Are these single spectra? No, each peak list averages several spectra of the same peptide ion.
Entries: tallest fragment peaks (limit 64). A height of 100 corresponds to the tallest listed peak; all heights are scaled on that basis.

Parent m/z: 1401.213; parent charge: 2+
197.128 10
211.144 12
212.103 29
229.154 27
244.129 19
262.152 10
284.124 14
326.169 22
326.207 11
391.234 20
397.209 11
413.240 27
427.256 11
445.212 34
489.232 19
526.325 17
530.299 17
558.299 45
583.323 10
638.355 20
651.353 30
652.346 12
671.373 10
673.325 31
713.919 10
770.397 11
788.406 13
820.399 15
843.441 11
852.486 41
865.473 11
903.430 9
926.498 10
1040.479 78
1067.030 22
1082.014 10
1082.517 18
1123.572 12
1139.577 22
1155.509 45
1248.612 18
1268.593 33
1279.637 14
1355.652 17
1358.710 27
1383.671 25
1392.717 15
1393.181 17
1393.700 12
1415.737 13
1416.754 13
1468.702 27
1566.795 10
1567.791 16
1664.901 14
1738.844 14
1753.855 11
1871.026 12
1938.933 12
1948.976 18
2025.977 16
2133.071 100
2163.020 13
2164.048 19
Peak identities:
391.234  y(3) +PFK
651.353  y(5) +PY
788.406  y(6) +H
903.430  y(7) +D
820.399  y(13)²⁺
1938.933  y(16) +GEL
2025.977  y(17) +S
2163.020  y(18) +H
1082.014  y(18)²⁺
413.240  b(4)
526.325  b(5) +L
2133.071  b(19)-H2O
1067.030  b(19)-H2O²⁺
1392.717  prec-NH3²⁺
652.346  y(5)+i
1082.517  y(18)²⁺+i
2164.048  y(18)+i
Interpretation: LDALLIHSGELFN[Deamidated]VFLDDHPYPFK 0.90
Intensity explained: 29%
Cleavages seen: 10 of 23
Source protein: Xaa-Pro dipeptidase (pepQ, P21165)
Protein positions: 28-51
Species: Escherichia coli
Stretches of unproven order: L1-L4, G9-L11, F12-D17, P20-Y21, P22-K24

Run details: Source species: Escherichia coli. Fragmentation used: HCD.